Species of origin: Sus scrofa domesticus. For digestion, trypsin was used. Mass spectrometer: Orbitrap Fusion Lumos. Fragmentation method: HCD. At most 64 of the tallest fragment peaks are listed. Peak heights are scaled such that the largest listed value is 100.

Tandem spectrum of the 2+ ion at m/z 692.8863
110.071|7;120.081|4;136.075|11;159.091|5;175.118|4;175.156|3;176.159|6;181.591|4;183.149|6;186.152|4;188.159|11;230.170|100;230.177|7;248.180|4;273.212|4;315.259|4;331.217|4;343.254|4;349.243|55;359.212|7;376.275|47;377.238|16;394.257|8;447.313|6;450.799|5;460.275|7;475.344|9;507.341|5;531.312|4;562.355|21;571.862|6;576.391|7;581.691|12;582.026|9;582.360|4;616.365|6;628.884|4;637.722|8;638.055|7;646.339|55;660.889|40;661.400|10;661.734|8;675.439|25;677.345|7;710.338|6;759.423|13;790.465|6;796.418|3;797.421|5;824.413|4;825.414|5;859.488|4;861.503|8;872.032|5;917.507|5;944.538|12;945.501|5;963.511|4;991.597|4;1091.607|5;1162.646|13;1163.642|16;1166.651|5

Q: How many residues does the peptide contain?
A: Residues: 7.

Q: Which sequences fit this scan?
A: (+229.16)-FM(+15.99)ADLWK(+229.16) (prob. 99%)

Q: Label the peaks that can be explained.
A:
immonium F	120.081
immonium W	159.091
whole tag	230.170
a1	349.243
y1	376.275
b1	377.238
b2-CH4SO	460.275
b3-CH4SO	531.312
y2	562.355
b4-CH4SO	646.339
precursor-CH4SO++	660.889
y3	675.439
b4	710.338
b5-CH4SO	759.423
y4	790.465
y5	861.503
y6-CH4SO	944.538
b6-CH4SO	945.501

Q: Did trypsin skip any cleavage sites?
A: None.

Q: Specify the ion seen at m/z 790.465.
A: Peak m/z 790.465 -> y4: the last 4 residues (DLWK), charge 1+.

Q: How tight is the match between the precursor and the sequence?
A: By calculation the m/z is 692.8886, which means an error of -3.3 ppm.